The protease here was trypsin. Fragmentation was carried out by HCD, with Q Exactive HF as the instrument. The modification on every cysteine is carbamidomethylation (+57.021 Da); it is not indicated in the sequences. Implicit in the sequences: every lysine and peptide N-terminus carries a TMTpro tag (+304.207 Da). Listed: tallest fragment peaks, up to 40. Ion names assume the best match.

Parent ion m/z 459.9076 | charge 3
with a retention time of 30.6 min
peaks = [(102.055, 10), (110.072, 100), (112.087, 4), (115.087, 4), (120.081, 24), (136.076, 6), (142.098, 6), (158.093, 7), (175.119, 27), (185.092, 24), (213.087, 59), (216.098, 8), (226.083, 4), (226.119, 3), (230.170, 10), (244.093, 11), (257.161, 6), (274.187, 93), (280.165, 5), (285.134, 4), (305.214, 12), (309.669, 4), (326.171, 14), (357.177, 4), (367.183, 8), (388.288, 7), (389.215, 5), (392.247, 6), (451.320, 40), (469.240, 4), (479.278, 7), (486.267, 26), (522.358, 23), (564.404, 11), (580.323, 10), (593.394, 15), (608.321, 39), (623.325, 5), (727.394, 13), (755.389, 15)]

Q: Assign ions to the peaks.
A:
y1: 175.12
y2: 274.19
y3: 389.22
y4: 486.27
y5: 623.33
b1: 392.25
b2: 479.28
b3: 608.32
b4: 755.39
y1-NH3: 158.09
y2-NH3: 257.16
y4-NH3: 469.24
a3: 580.32
a4: 727.39
int PD-CO: 185.09
int PD: 213.09
int FH: 285.13
imm E: 102.06
imm H: 110.07
imm R-NH3: 112.09
imm F: 120.08
cleaved tag: 305.21

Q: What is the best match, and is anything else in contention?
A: SSEFHPDVR
ID confidence: very high
Competing matches: none in contention

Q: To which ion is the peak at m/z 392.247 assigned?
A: The annotation at m/z 392.247 is b1, which stands for the first residue (S), charge 1+.

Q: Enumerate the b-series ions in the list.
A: b1, b2, b3 and b4.